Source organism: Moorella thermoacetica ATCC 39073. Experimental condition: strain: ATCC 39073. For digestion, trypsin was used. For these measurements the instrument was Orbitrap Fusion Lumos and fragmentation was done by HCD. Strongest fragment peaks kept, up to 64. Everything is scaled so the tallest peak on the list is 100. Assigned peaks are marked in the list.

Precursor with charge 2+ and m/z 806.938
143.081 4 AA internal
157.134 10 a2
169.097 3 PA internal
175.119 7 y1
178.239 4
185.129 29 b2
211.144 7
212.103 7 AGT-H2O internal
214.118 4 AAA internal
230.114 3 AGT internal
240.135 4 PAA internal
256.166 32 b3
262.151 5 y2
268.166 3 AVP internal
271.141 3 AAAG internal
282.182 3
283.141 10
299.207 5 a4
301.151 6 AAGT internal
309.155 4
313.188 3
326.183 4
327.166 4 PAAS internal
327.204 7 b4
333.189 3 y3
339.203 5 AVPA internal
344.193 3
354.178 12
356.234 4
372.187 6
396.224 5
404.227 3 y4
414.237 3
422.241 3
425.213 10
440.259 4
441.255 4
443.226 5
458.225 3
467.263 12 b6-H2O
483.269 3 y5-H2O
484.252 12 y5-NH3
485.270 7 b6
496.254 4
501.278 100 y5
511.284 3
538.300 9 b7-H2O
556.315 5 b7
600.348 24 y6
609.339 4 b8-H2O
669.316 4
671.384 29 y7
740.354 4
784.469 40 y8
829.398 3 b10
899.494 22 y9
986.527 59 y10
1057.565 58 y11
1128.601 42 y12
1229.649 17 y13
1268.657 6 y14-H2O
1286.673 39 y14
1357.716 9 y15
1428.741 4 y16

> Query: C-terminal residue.
Arginine [R].

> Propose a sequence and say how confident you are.
1) LAAAGTAASDLAVPAASR (0.99)

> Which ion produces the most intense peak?
Ion: y5. m/z: 501.278. Corresponds to the last 5 residues (PAASR), charge 1+.

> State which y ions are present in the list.
y1, y2, y3, y4, y5, y6, y7, y8, y9, y10, y11, y12, y13, y14, y15 and y16.